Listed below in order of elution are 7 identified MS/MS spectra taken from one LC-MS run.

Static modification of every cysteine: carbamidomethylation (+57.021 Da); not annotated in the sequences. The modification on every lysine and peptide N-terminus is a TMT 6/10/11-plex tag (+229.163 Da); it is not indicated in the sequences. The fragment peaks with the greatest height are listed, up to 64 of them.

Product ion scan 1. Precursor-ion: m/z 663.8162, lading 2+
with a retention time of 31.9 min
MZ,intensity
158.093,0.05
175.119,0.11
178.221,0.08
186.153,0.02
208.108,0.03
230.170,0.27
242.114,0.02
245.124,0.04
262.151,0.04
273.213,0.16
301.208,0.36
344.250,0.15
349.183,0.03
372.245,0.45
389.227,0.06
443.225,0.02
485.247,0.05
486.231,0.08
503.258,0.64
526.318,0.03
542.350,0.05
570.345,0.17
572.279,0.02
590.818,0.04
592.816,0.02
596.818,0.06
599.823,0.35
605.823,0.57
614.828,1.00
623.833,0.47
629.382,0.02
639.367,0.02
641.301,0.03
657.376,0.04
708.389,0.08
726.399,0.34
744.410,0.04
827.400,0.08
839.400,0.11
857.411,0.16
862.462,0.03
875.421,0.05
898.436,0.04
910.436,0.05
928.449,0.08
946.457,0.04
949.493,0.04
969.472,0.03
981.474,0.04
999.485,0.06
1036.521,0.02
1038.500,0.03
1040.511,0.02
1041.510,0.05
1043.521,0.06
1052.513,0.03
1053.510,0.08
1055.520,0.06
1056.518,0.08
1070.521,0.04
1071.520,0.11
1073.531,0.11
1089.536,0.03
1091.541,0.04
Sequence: AAPTSS[Phospho]PGSSR
How sure: 0.99
Runners-up: n/a
Matched peaks: 175.119 -> y1 +R, 262.151 -> y2 +S, 349.183 -> y3 +S, 503.258 -> y5 +PG, 301.208 -> b1 +A, 372.245 -> b2 +A, 570.345 -> b4 +PT, 657.376 -> b5 +S, 158.093 -> y1-NH3, 245.124 -> y2-NH3, 485.247 -> y5-H2O, 486.231 -> y5-NH3, 572.279 -> y6-H3PO4, 857.411 -> y9-H3PO4, 928.449 -> y10-H3PO4, 639.367 -> b5-H2O, 726.399 -> b6-H3PO4, 273.213 -> a1, 344.250 -> a2, 542.350 -> a4, 629.382 -> a5, 614.828 -> parent-H3PO4++, 242.114 -> internal PGS, 230.170 -> cleaved tag

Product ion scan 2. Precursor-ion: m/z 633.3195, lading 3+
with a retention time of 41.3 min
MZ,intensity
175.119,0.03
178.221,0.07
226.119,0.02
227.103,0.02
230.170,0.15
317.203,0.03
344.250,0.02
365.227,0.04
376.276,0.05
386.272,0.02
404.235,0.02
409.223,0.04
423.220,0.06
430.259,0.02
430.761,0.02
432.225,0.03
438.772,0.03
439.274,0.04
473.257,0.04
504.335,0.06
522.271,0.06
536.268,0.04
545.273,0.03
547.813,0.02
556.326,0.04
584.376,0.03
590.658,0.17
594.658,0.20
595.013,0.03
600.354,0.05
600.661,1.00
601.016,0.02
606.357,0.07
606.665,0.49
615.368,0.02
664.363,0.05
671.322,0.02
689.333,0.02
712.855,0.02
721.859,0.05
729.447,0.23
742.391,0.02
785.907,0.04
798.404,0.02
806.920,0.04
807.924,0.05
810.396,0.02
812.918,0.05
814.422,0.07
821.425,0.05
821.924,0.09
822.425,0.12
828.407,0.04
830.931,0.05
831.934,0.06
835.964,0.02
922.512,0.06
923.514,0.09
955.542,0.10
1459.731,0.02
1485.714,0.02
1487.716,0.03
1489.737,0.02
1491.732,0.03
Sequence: SSS[Phospho]SERPEPQQK
How sure: 0.90
Runners-up: n/a
Matched peaks: 376.276 -> y1 +K, 504.335 -> y2 +Q, 729.447 -> y4 +PQ, 365.227 -> y4++, 955.542 -> y6 +PE, 556.326 -> y7++ +R, 664.363 -> y9++ +SE, 317.203 -> b1 +S, 404.235 -> b2 +S, 615.368 -> y3-NH3, 547.813 -> y7-NH3++, 742.391 -> y11-H3PO4++, 473.257 -> b3-H3PO4, 689.333 -> b5-H3PO4, 423.220 -> b6-H3PO4++, 536.268 -> b8-H3PO4++, 712.855 -> b11-H3PO4++, 600.661 -> parent-H3PO4+++, 226.119 -> internal PQ, 227.103 -> internal PE, 230.170 -> cleaved tag

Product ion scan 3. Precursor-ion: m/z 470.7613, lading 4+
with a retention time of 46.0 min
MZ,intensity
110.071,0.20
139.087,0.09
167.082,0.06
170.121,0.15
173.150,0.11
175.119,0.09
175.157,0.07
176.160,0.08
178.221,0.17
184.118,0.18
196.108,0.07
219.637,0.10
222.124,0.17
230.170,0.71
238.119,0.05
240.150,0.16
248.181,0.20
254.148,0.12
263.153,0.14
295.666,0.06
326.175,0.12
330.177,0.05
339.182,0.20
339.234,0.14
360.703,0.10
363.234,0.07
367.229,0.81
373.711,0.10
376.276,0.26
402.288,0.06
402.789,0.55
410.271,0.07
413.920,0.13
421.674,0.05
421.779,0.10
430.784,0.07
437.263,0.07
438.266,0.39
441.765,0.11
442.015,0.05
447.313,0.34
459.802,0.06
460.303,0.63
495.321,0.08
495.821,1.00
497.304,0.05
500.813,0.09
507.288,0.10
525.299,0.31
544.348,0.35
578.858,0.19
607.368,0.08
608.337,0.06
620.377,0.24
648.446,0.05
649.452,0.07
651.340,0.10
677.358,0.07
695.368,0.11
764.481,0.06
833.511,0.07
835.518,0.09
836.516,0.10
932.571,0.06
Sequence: HASTS[Phospho]PADKAK
How sure: 0.95
Runners-up: n/a
Matched peaks: 376.276 -> y1 +K, 447.313 -> y2 +A, 402.789 -> y3++ +K, 460.303 -> y4++ +D, 495.821 -> y5++ +A, 544.348 -> y6++ +P, 363.234 -> y6+++, 367.229 -> b1 +H, 184.118 -> b1++, 438.266 -> b2 +A, 219.637 -> b2++, 525.299 -> b3 +S, 263.153 -> b3++, 578.858 -> y7-H3PO4++, 507.288 -> b3-H2O, 254.148 -> b3-H2O++, 608.337 -> b4-H2O, 695.368 -> b5-H3PO4, 339.234 -> a1, 410.271 -> a2, 497.304 -> a3, 110.071 -> imm(H), 230.170 -> cleaved tag

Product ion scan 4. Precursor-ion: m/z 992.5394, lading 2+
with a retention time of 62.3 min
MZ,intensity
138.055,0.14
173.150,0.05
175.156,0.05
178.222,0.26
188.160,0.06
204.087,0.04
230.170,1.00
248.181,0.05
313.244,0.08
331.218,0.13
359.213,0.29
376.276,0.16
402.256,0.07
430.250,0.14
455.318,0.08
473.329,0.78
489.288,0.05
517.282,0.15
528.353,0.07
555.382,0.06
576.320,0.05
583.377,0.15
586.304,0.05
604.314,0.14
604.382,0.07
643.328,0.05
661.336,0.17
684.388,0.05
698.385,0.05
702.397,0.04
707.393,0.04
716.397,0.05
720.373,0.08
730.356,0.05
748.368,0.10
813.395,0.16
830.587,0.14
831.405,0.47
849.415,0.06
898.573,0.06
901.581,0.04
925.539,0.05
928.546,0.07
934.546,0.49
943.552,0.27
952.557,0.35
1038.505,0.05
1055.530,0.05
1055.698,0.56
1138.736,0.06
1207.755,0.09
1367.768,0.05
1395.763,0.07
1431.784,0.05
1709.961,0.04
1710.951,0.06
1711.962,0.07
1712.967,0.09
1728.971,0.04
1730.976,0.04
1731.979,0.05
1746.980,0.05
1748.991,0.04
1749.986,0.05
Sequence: EASSGST[Phospho]PQKPK
How sure: 0.99
Runners-up: n/a
Matched peaks: 376.276 -> y1 +K, 473.329 -> y2 +P, 830.587 -> y3 +K, 1055.698 -> y5 +PQ, 359.213 -> b1 +E, 430.250 -> b2 +A, 517.282 -> b3 +S, 604.314 -> b4 +S, 661.336 -> b5 +G, 748.368 -> b6 +S, 455.318 -> y2-H2O, 1138.736 -> y6-H3PO4, 586.304 -> b4-H2O, 643.328 -> b5-H2O, 730.356 -> b6-H2O, 831.405 -> b7-H3PO4, 707.393 -> b10-H3PO4++, 331.218 -> a1, 402.256 -> a2, 489.288 -> a3, 576.320 -> a4, 720.373 -> a6, 943.552 -> parent-H3PO4++, 583.377 -> internal PQK, 230.170 -> cleaved tag

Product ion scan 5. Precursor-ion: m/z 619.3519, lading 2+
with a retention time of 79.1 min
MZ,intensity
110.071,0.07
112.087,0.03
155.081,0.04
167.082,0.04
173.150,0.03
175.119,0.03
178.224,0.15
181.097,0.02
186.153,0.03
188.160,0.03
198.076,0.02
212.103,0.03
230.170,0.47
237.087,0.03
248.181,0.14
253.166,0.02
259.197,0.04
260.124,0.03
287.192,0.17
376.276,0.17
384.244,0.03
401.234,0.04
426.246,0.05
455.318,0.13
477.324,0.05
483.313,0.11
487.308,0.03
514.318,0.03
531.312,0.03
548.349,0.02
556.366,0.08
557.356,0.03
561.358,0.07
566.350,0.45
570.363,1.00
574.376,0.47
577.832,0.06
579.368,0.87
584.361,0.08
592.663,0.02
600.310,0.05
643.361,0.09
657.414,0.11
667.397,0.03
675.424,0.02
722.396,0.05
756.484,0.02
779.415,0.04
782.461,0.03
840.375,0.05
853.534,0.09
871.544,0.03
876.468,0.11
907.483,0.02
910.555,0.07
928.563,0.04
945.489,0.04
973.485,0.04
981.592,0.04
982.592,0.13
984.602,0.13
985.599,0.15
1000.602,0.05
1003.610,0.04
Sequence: GPVT[Phospho]PTK
How sure: 0.99
Runners-up: n/a
Matched peaks: 376.276 -> y1 +K, 477.324 -> y2 +T, 574.376 -> y3 +P, 287.192 -> b1 +G, 384.244 -> b2 +P, 483.313 -> b3 +V, 556.366 -> y3-H2O, 657.414 -> y4-H3PO4, 756.484 -> y5-H3PO4, 853.534 -> y6-H3PO4, 566.350 -> b4-H3PO4, 259.197 -> a1, 455.318 -> a3, 570.363 -> parent-H3PO4++, 230.170 -> cleaved tag

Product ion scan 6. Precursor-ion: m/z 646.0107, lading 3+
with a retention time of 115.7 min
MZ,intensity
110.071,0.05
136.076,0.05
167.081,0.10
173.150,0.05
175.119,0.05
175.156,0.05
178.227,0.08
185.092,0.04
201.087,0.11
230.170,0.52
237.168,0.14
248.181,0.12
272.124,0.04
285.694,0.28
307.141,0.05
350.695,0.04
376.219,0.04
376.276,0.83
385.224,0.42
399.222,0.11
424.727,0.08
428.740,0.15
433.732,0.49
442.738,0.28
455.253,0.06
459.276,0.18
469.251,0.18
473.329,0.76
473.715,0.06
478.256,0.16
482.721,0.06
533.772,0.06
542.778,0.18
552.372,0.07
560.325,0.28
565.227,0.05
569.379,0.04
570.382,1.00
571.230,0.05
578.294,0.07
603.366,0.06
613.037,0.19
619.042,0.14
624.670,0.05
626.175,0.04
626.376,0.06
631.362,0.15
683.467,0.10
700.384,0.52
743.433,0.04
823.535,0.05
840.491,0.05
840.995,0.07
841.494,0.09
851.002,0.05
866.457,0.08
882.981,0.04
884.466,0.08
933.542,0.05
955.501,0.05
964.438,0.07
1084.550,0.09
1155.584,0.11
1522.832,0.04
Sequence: TGATAS[Phospho]PSAEALPPK
How sure: 0.99
Runners-up: n/a
Matched peaks: 376.276 -> y1 +K, 473.329 -> y2 +P, 237.168 -> y2++, 570.382 -> y3 +P, 285.694 -> y3++, 683.467 -> y4 +L, 459.276 -> b3 +TGA, 560.325 -> b4 +T, 631.362 -> b5 +A, 552.372 -> y3-H2O, 700.384 -> b6-H3PO4, 884.466 -> b8-H3PO4, 964.438 -> b8-H2O, 955.501 -> b9-H3PO4, 1084.550 -> b10-H3PO4, 1155.584 -> b11-H3PO4, 603.366 -> a5, 167.081 -> internal PS-H2O, 185.092 -> internal PS, 201.087 -> internal AE, 272.124 -> internal AEA, 230.170 -> cleaved tag

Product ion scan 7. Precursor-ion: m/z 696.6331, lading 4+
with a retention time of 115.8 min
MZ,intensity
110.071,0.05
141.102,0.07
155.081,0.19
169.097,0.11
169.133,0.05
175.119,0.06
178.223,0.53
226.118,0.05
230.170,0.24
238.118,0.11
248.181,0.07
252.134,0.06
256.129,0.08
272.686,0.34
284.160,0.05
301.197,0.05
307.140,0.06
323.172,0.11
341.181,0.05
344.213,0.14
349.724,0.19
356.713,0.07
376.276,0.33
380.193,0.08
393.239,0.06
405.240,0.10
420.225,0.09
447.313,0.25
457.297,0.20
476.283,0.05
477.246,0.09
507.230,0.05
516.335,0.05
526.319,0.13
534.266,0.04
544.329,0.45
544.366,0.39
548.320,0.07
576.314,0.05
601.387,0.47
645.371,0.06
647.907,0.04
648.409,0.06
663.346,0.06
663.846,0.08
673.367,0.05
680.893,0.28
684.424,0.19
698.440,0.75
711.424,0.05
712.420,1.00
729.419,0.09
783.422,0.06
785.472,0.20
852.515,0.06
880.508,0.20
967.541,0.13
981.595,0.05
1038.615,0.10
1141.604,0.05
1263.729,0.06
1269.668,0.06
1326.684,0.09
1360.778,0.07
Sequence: NLSPAPASSSQGPPPQGPVSPGPAK
How sure: 0.99
Runners-up: n/a
Matched peaks: 376.276 -> y1 +K, 447.313 -> y2 +A, 544.366 -> y3 +P, 272.686 -> y3++, 601.387 -> y4 +G, 301.197 -> y4++, 698.440 -> y5 +P, 349.724 -> y5++, 785.472 -> y6 +S, 393.239 -> y6++, 981.595 -> y8 +PV, 1038.615 -> y9 +G, 1263.729 -> y11 +PQ, 1360.778 -> y12 +P, 680.893 -> y12++, 729.419 -> y13++ +P, 344.213 -> b1 +N, 457.297 -> b2 +L, 544.329 -> b3 +S, 712.420 -> b5 +PA, 880.508 -> b7 +PA, 967.541 -> b8 +S, 1141.604 -> b10 +SS, 1269.668 -> b11 +Q, 1326.684 -> b12 +G, 526.319 -> b3-H2O, 516.335 -> a3, 684.424 -> a5, 852.515 -> a7, 141.102 -> internal PA-CO, 155.081 -> internal GP, 169.097 -> internal PA, 226.118 -> internal PQ, 238.118 -> internal SPA-H2O, 252.134 -> internal GPP, 256.129 -> internal SPA, 284.160 -> internal PVS, 323.172 -> internal PPQ, 341.181 -> internal GPVS, 380.193 -> internal QGPP, 420.225 -> internal PPPQ, 477.246 -> internal PPPQG, 576.314 -> internal PPQGPV, 230.170 -> cleaved tag

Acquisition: The sample was obtained from Mus musculus. Protein cleavage by trypsin. The measurements used Orbitrap Fusion Lumos as the mass spectrometer and HCD for fragmentation.